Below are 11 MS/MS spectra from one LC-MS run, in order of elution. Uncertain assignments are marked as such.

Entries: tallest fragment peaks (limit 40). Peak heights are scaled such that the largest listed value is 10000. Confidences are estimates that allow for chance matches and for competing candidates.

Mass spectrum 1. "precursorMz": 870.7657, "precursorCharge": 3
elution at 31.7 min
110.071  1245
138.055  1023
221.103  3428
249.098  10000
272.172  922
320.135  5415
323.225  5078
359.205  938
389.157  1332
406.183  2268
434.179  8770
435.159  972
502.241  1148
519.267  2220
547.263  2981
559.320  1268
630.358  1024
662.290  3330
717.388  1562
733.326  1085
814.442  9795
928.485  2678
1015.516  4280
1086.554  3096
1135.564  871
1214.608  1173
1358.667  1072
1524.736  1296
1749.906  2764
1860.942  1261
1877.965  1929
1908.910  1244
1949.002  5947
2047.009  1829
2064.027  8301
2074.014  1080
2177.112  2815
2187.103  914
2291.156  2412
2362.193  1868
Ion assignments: y(2) +PR at 272.17, y(3) +S at 359.21, y(5) +TV at 559.32, y(6) +A at 630.36, y(7) +S at 717.39, y(8) +P at 814.44, y(9) +N at 928.49, y(10) +S at 1015.52, y(11) +A at 1086.55, y(12) +Q at 1214.61, y(14) +GS at 1358.67, b(7)++ at 519.27, b(12) at 1524.74, imm. H at 110.07
Peptide candidates: {"(+304.21)-EHANID(-18.01)AQSGSQASNPSATVSPR": "40%", "(+304.21)-E(-18.01)HANIDAQSGSQASNPSATVSPR": "35%", "(+304.21)-EHANIDAQS(-18.01)GSQASNPSATVSPR": "5%"}
Same sequence; the site is what is uncertain.

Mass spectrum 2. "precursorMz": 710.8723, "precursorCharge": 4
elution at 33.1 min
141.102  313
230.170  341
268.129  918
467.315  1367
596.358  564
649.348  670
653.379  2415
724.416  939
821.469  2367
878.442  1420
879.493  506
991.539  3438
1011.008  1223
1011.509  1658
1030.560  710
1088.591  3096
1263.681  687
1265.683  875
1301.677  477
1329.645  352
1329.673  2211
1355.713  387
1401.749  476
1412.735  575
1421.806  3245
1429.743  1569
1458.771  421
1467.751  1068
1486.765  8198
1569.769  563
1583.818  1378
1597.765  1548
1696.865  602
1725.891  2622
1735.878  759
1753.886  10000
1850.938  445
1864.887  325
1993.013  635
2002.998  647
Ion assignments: none made
Peptide candidates: unassigned

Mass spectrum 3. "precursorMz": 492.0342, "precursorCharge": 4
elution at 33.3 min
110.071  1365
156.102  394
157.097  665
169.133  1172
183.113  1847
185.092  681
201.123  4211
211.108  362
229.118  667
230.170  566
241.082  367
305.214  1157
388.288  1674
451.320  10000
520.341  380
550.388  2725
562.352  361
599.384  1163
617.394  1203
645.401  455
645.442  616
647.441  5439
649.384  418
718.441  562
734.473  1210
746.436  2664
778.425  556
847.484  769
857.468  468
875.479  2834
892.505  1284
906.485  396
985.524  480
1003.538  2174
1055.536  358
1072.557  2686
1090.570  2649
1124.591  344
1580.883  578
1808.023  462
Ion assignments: y(1) +K(+304.21) at 451.32, y(2) +V at 550.39, y(3) +P at 647.44, y(4) +S at 734.47, b(2) +EV at 229.12, b(2)-H2O at 211.11, a(2) at 201.12, internal-PS-CO at 157.10, internal-PS at 185.09, internal-SK(+304.21) at 520.34, internal-K(+304.21)E at 562.35, internal-PSK(+304.21)-H2O at 599.38, internal-PSK(+304.21) at 617.39, internal-SK(+304.21)E at 649.38, internal-PSK(+304.21)E at 746.44, internal-SK(+304.21)EE at 778.43, internal-PSK(+304.21)EE at 875.48, internal-PSK(+304.21)EEQ at 1003.54, tag ion at 305.21
Peptide candidates: {"EVPSK(+304.21)EEQSPVK(+304.21)": "90%"}
Theoretical neutral mass: 1964.1076 Da; Intensity explained: 67%

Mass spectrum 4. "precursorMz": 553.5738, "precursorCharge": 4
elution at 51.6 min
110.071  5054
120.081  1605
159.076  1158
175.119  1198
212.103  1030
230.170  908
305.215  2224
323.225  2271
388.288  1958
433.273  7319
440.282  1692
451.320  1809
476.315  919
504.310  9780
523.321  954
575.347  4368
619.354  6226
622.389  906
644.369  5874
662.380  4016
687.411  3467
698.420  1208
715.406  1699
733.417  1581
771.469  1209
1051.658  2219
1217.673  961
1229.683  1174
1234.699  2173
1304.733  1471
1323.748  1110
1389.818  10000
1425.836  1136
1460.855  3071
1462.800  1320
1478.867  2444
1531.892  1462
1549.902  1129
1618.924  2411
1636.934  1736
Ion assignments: y(1) +R at 175.12, y(5) at 619.35, y(6) +K(+304.21) at 1051.66, y(11) at 1478.87, y(12) +A at 1549.90, y(13) +S at 1636.93, b(1) +(+304.21)-Q at 433.27, b(2) +A at 504.31, b(3) +A at 575.35, b(4) +S at 662.38, b(5) +A at 733.42, y(10)-H2O at 1389.82, y(11)-H2O at 1460.86, y(12)-H2O at 1531.89, y(13)-H2O at 1618.92, b(4)-H2O at 644.37, b(5)-H2O at 715.41, a(2) at 476.32, internal-AS at 159.08, imm. F at 120.08, tag ion at 305.22
Peptide candidates: {"(+304.21)-QAASAAST(-18.01)SVK(+304.21)PIFSR": "35%", "(+304.21)-QAASAAS(-18.01)TSVK(+304.21)PIFSR": "25%", "(+304.21)-QAASAASTS(-18.01)VK(+304.21)PIFSR": "25%"}
Same sequence; the site is what is uncertain.

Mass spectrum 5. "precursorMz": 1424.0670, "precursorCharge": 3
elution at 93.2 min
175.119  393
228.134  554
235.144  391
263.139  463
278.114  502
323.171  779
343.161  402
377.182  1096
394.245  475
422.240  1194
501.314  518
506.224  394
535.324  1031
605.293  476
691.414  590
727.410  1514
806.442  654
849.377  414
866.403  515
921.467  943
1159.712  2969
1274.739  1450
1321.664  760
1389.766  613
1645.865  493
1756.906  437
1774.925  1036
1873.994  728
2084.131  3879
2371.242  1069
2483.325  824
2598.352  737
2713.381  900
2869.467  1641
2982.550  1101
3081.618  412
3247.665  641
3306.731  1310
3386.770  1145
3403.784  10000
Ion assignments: y(1) +R at 175.12, y(5) at 501.31, y(7) +PE at 727.41, y(8) +K(+304.21) at 1159.71, y(9) +D at 1274.74, y(10) +D at 1389.77, y(13) +QQE at 1774.93, y(14) +V at 1873.99, y(16) +PL at 2084.13, y(19) +TGE at 2371.24, b(2) +VY at 263.14, b(3) +N at 377.18, b(5) +LD at 605.29, b(7) +FN at 866.40, y(13)-H2O at 1756.91, y(28)-NH3++ at 1645.87, y(29)-H2O at 3386.77, b(7)-NH3 at 849.38, a(2) at 235.14, internal-NL at 228.13, internal-YN at 278.11, internal-PPQ at 323.17, internal-NLD at 343.16, internal-PPQV at 422.24, internal-YNLD at 506.22, internal-PPQVL at 535.32
Peptide candidates: {"VYNLDFNPPQVLGVDDITGEPLVQQEDDK(+304.21)PEALAAR": "90%"}
Theoretical neutral mass: 4269.1766 Da; Intensity explained: 54%

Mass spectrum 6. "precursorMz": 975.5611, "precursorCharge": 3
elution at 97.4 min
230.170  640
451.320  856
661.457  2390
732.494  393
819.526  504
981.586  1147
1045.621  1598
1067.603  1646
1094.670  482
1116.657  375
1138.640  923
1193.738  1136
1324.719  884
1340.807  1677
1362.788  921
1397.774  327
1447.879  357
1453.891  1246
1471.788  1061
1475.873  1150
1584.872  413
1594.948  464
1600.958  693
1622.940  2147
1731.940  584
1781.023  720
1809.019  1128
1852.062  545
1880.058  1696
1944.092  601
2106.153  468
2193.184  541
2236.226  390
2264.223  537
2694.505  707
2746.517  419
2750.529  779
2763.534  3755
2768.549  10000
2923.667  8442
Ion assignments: none made
Peptide candidates: no reliable match

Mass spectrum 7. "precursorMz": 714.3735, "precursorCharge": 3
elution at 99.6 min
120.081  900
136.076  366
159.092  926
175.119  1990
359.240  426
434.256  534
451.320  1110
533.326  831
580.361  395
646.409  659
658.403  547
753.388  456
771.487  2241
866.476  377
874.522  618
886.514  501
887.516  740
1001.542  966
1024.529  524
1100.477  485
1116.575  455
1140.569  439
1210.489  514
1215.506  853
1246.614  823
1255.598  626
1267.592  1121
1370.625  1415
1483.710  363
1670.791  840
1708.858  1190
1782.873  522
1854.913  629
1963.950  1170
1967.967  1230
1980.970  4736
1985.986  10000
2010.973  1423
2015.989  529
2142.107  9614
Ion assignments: y(1) +R at 175.12, y(3) +AL at 359.24, y(5) +WI at 658.40, y(6) +L at 771.49, y(7) +D at 886.51, y(8) +D at 1001.54, y(9) +D at 1116.58, y(10) +E(+21.98) at 1267.59, b(1) +(+304.21)-E at 434.26, b(2) +V at 533.33, b(3) +L at 646.41, b(5) +LD at 874.52, b(7) +E(+21.98)D at 1140.57, b(8) +D at 1255.60, b(9) +D at 1370.63, b(10) +L at 1483.71, b(12) +WI at 1782.87, imm. W at 159.09
Peptide candidates: {"(+304.21)-EVLLDEDDDLWIALR, carrying a sodium ion in place of a proton (+21.982 Da) at an undetermined site": "90%"}

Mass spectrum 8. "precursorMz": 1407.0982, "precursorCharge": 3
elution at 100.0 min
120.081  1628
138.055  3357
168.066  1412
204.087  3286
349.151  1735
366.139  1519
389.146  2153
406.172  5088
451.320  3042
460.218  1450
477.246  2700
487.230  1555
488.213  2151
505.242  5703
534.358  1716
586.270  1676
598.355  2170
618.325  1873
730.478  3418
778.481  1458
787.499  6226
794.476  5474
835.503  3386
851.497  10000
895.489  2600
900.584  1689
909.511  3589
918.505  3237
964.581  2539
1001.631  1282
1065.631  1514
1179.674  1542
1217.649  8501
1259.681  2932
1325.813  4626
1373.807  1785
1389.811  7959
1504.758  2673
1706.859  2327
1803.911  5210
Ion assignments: y(1) +K(+304.21) at 451.32, y(2) +M(+15.99) at 598.36, y(4) +PV at 794.48, y(5) +G at 851.50, y(6) +L at 964.58, y(7) +T at 1065.63, y(8) +N at 1179.67, y(10) +PL at 1389.81, b(3) +NSF at 349.15, b(4) +G at 406.17, b(5) +V at 505.24, b(6) +I at 618.33, y(2)-CH4SO at 534.36, y(4)-CH4SO at 730.48, y(5)-CH4SO at 787.50, y(6)-CH4SO at 900.58, y(7)-CH4SO at 1001.63, y(10)-CH4SO at 1325.81, b(4)-NH3 at 389.15, b(5)-H2O at 487.23, b(5)-NH3 at 488.21, a(5) at 477.25, imm. F at 120.08
Peptide candidates: {"NSFGVIPSTPLAIHTPLMPNQSIDVSLPLNTLGPVM(+15.99)K(+304.21)": "90%"}
Theoretical neutral mass: 4218.2757 Da; Intensity explained: 61%

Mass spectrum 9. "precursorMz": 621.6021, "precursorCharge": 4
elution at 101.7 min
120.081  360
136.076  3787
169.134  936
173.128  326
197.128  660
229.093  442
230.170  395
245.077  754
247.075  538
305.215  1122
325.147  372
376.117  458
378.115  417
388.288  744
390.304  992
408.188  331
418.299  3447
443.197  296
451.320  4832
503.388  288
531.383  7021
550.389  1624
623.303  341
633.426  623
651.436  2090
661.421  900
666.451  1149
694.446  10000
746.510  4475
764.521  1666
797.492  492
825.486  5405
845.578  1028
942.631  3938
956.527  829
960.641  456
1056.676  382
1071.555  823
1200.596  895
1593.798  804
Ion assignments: y(1) +K(+304.21) at 451.32, y(2) +V at 550.39, y(3) +T(-18.01) at 633.43, y(4) +L at 746.51, y(5) +V at 845.58, y(6) +P at 942.63, y(7) +N at 1056.68, b(1) +(+304.21)-I at 418.30, b(2) +L at 531.38, b(3) +Y at 694.45, b(4) +M at 825.49, b(5) +M at 956.53, b(6) +D at 1071.56, b(7) +E at 1200.60, a(1) at 390.30, a(2) at 503.39, a(3) at 666.45, a(4) at 797.49, internal-PV-CO at 169.13, internal-PV at 197.13, internal-NN at 229.09, internal-DE at 245.08, internal-MD at 247.08, internal-MDE at 376.12, internal-MMD at 378.12, imm. Y at 136.08, tag ion at 305.22
Peptide candidates: {"(+304.21)-ILYMMDEINNPVLT(-18.01)VK(+304.21)": "50%"}

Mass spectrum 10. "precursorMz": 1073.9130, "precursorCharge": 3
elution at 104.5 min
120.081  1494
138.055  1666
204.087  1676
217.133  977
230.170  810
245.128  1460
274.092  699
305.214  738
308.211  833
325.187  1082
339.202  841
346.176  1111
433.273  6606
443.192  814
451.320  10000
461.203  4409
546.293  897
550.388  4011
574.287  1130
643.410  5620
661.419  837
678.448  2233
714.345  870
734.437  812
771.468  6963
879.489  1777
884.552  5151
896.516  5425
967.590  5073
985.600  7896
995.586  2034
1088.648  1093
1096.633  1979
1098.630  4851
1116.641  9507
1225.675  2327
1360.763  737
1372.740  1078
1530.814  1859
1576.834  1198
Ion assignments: y(1) +K(+304.21) at 451.32, y(2) +V at 550.39, y(3) +Q at 678.45, y(4) +W(+31.99) at 896.52, y(5) +V at 995.59, y(6) +T at 1096.63, y(7) +E at 1225.68, y(8) +F at 1372.74, y(10) +GT at 1530.81, b(1) +(+304.21)-Q at 433.27, b(3) +PI at 643.41, b(4) +Q at 771.47, b(5) +I at 884.55, b(6) +T at 985.60, b(7) +M at 1116.64, b(9) +PF at 1360.76, b(11) +TD at 1576.83, y(3)-NH3 at 661.42, y(4)-NH3 at 879.49, b(6)-H2O at 967.59, b(7)-H2O at 1098.63, a(7) at 1088.65, internal-PF-CO at 217.13, internal-PF at 245.13, internal-PIQ at 339.20, internal-PFT at 346.18, internal-PFTD at 461.20, internal-PFTDI at 574.29, imm. F at 120.08, tag ion at 305.21
Peptide candidates: {"(+304.21)-QPIQITMPFTDIGTFETVW(+31.99)QVK(+304.21)": "90%"}
Theoretical neutral mass: 3218.7183 Da; Intensity explained: 91%

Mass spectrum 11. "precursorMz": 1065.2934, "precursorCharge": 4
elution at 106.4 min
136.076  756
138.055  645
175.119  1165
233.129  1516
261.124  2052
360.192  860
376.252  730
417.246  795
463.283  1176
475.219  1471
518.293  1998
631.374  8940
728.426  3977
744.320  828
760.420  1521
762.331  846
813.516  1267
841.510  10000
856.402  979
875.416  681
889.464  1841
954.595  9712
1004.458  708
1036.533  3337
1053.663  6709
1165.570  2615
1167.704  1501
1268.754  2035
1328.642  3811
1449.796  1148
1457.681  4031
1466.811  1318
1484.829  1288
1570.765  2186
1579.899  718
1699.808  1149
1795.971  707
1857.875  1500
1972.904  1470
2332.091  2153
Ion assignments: y(1) +R at 175.12, y(3) +LE at 417.25, y(4) +T at 518.29, y(6) +EI at 760.42, y(7) +E at 889.46, y(8) +F at 1036.53, y(9) +E at 1165.57, y(10) +Y at 1328.64, y(11) +E at 1457.68, y(12) +I at 1570.77, y(13) +E at 1699.81, y(15) +GT at 1857.88, y(16) +N(+0.98) at 1972.90, y(19) +PYV at 2332.09, b(1) +(+304.21)-A at 376.25, b(2) +S at 463.28, b(4) +PA at 631.37, b(5) +P at 728.43, b(6) +I at 841.51, b(7) +I at 954.60, b(8) +V at 1053.66, b(9) +N at 1167.70, b(10) +T at 1268.75, b(12) +DT at 1484.83, b(12)-H2O at 1466.81, b(13)-H2O at 1579.90, b(15)-H2O at 1795.97, a(6) at 813.52, internal-PY-CO at 233.13, internal-PY at 261.12, internal-PYV at 360.19, internal-PYVN(+0.98) at 475.22, imm. Y at 136.08
Peptide candidates: {"(+304.21)-ASPAPIIVNTDTLDTIPYVN(+0.98)GTEIEYEFEEITLER": "90%"}
Theoretical neutral mass: 4257.1429 Da; Intensity explained: 94%

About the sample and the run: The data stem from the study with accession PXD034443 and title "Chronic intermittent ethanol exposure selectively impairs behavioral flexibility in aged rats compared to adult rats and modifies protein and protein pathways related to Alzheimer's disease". Sample source (organism): Rattus norvegicus. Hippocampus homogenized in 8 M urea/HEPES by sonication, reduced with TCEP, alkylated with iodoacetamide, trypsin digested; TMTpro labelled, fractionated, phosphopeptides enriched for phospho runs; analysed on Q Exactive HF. Sample details: material: hippocampus; time: young adult (8 weeks old at start); tmt mix: ethanol gavage and water gavage rats; fraction: 15. Enzyme: trypsin. What were the spectra measured on? Q Exactive HF.